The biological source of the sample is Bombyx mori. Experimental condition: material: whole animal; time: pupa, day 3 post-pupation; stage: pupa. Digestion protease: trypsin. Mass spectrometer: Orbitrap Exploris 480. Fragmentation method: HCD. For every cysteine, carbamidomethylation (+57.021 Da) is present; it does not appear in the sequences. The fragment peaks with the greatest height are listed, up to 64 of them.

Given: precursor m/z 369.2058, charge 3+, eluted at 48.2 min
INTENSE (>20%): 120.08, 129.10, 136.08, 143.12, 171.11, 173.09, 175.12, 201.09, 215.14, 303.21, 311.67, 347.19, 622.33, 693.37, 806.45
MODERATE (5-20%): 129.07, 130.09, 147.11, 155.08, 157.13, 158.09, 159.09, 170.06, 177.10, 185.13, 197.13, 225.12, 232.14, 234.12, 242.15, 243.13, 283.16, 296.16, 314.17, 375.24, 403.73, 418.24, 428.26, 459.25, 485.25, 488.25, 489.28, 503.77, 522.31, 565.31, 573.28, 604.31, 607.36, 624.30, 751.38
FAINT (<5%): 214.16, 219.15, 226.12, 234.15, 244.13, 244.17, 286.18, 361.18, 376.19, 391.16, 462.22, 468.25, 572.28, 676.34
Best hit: VAELAGFDKR, probability 0.99
Monoisotopic mass: 1104.5928 Da
Mass error: +2.5 ppm
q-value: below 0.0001
Protein: Adenylosuccinate lyase (A0A8R1WLQ0)
Residues: 231-240
Observed mass: 1104.596 Da
Order not fixed by the main ion series: none
Assignments: 175.12 [y1], 303.21 [y2], 418.24 [y3], 565.31 [y4], 283.16 [y4++], 622.33 [y5], 311.67 [y5++], 693.37 [y6], 347.19 [y6++], 806.45 [y7], 403.73 [y7++], 468.25 [y8++], 503.77 [y9++], 171.11 [b2], 158.09 [y1-NH3], 286.18 [y2-NH3], 676.34 [y6-NH3], 459.25 [y8-H2O++], 143.12 [a2], 129.07 [internal AG], 157.13 [internal LA-CO], 173.09 [internal AE-CO], 185.13 [internal LA], 201.09 [internal AE], 215.14 [internal EL-CO], 225.12 [internal EL-H2O], 242.15 [internal LAG], 243.13 [internal EL], 244.13 [internal DK], 296.16 [internal AEL-H2O], 314.17 [internal AEL], 391.16 [internal AGFD], 120.08 [imm(F)]